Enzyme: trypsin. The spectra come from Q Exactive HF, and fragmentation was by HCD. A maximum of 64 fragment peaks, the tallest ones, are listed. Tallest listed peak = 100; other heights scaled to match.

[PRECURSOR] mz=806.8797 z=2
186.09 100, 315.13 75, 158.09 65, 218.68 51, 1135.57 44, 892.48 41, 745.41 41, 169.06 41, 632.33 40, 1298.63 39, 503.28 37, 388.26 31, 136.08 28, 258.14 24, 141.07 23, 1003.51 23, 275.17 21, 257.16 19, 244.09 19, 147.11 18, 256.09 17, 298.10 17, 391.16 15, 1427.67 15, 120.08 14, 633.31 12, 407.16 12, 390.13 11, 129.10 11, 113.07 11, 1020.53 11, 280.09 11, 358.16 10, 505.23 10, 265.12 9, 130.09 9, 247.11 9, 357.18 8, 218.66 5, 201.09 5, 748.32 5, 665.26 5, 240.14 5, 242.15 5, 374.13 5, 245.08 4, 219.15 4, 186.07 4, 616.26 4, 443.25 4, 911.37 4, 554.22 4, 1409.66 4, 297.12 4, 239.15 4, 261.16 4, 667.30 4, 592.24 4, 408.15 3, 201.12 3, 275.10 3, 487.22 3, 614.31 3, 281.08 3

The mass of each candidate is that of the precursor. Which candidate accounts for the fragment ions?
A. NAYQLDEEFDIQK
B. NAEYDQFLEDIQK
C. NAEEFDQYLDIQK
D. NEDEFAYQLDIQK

B fits best. Matched b and y ions by option: 6 for A, 13 for B, 8 for C and 5 for D.

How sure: 99%
Explained peaks: 120.08 -> immonium F, 129.10 -> y1-18, 130.09 -> y1-17, 136.08 -> immonium Y, 147.11 -> y1, 158.09 -> a2, 169.06 -> b2-17, 186.09 -> b2, 201.09 -> internal AE, 242.15 -> internal IQ, 244.09 -> internal DQ, 245.08 -> internal ED, 257.16 -> y2-18, 258.14 -> y2-17, 261.16 -> internal FL, 275.17 -> y2, 297.12 -> b3-18, 298.10 -> b3-17, 315.13 -> b3, 357.18 -> internal DIQ, 358.16 -> internal LED, 388.26 -> y3, 391.16 -> internal DQF, 407.16 -> internal YDQ, 503.28 -> y4, 505.23 -> internal FLED, 554.22 -> internal YDQF, 614.31 -> y5-18, 632.33 -> y5, 745.41 -> y6, 892.48 -> y7, 1003.51 -> y8-17, 1020.53 -> y8, 1135.57 -> y9, 1298.63 -> y10, 1409.66 -> y11-18, 1427.67 -> y11